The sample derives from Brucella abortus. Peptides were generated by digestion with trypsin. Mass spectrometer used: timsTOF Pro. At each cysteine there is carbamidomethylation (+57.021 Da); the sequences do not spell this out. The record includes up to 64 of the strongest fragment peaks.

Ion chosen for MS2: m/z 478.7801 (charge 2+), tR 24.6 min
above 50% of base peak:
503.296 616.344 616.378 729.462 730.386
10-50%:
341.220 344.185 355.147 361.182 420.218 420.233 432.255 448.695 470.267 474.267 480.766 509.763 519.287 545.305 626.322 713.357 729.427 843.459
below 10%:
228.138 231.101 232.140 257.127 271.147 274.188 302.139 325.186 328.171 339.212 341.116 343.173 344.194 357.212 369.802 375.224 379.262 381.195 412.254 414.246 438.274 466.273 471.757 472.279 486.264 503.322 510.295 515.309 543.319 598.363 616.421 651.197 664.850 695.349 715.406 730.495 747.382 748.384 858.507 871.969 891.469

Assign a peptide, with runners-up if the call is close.
LLNAALEGR
Probability correct: 0.99

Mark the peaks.
y7 (730.386), y6 (616.344), y5 (545.305), y4 (474.267), b3 (341.220), y7-NH3 (713.357), y8 (843.459), y3 (361.182), precursor-NH3++ (470.267), y2 (232.140), y3-H2O (343.173), b4 (412.254), b5-NH3 (466.273)

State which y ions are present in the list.
y2, y3, y4, y5, y6, y7 and y8.

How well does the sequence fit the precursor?
Compared with the calculated m/z (478.7798), the error amounts to +0.6 ppm.

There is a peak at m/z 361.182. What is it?
m/z 361.182 is labelled y3, which refers to the last 3 residues (EGR), charge 1+.

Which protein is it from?
Alcohol dehydrogenase 2 (BruAb2_0498, Q578L7), residues 381 to 389.